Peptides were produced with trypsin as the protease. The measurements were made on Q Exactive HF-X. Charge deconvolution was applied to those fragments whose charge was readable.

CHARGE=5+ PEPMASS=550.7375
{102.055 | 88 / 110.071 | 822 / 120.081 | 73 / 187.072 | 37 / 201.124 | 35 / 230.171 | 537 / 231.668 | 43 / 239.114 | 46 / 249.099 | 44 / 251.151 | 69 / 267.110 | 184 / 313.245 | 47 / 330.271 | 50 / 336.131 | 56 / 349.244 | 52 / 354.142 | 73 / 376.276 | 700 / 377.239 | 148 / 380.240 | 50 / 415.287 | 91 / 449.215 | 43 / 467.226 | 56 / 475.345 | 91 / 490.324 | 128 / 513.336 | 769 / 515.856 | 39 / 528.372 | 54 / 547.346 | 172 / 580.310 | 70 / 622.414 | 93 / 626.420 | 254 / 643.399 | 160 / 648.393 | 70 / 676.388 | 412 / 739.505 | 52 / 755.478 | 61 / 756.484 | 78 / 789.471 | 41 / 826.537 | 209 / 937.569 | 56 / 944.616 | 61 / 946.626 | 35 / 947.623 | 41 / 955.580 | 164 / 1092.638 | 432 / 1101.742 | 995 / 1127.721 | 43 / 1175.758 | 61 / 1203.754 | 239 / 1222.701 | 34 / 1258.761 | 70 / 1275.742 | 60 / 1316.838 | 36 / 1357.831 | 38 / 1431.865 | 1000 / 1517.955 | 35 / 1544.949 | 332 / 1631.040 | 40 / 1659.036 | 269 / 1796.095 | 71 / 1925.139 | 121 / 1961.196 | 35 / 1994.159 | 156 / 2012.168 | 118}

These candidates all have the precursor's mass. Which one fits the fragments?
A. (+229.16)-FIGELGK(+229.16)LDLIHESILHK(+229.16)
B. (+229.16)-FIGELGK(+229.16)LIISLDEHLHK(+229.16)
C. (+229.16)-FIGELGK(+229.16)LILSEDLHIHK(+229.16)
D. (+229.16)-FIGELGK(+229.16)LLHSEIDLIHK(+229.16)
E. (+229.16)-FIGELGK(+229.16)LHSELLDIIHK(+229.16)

Candidate A. Per candidate, the matched b and y ions number 17 for A, 11 for B, 12 for C, 12 for D and 12 for E.

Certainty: 0.99
Fragment matches: 102.06 (Imm-E) | 110.07 (Imm-H) | 120.08 (Imm-F) | 187.07 (int. GE) | 201.12 (int. SI) | 230.17 (intact tag) | 239.11 (int. HE-CO) | 249.10 (int. HE-H2O) | 251.15 (int. IH) | 267.11 (int. HE) | 336.13 (int. HES-H2O) | 349.24 (a1) | 354.14 (int. HES) | 376.28 (y1) | 377.24 (b1) | 415.29 (int. GK(+229.16)) | 467.23 (int. IHES) | 490.32 (b2) | 513.34 (y2) | 528.37 (int. LGK(+229.16)) | 547.35 (b3) | 626.42 (y3) | 643.40 (int. GK(+229.16)LD) | 648.39 (a4) | 676.39 (b4) | 739.51 (y4) | 789.47 (b5) | 826.54 (y5) | 937.57 (y6-H2O) | 955.58 (y6) | 1092.64 (y7) | 1175.76 (a7) | 1203.75 (b7) | 1316.84 (b8) | 1431.87 (b9) | 1544.95 (b10) | 1961.20 (y13)